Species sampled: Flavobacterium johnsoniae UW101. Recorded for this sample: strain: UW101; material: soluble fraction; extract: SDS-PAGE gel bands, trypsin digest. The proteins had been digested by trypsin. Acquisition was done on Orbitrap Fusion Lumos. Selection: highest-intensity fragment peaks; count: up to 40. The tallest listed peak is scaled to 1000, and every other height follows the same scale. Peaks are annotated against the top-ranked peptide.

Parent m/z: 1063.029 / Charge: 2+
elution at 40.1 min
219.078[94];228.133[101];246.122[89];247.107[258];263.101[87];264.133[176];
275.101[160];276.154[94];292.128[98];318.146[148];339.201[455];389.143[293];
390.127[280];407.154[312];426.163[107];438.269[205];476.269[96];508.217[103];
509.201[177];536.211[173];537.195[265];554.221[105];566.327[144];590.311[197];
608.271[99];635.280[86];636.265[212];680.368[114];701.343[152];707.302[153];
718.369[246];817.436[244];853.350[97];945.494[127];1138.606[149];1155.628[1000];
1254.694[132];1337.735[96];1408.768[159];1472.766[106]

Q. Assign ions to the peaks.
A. {"int(AM[+15.9949])": 219.078, "int(QV)": 228.133, "int(DF)": 263.101, "a2": 264.133, "b2-NH3": 275.101, "y2": 276.154, "b2": 292.128, "int(VAM[+15.9949])": 318.146, "int(PLQ)": 339.201, "b3-H2O": 389.143, "b3-NH3": 390.127, "b3": 407.154, "int(YDF)": 426.163, "int(VPLQ)": 438.269, "y4": 476.269, "b4-H2O": 536.211, "b4-NH3": 537.195, "b4": 554.221, "int(PLQVQ)": 566.327, "y5": 590.311, "b5-H2O": 635.280, "b5-NH3": 636.265, "int(PLQVQN)": 680.368, "y6-NH3": 701.343, "b6-NH3": 707.302, "y6": 718.369, "y7": 817.436, "b7-H2O": 853.350, "y8": 945.494, "y10-NH3": 1138.606, "y10": 1155.628, "y11": 1254.694, "y12-CH4SO": 1337.735, "y13-CH4SO": 1408.768, "y13": 1472.766}

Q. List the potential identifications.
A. QYDFVAM[+15.9949]VPLQVQNSIEK (very strong, 99%)

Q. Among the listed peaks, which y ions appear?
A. y2, y4, y5, y6, y7, y8, y10, y11 and y13.

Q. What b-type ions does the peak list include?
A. b2, b3 and b4.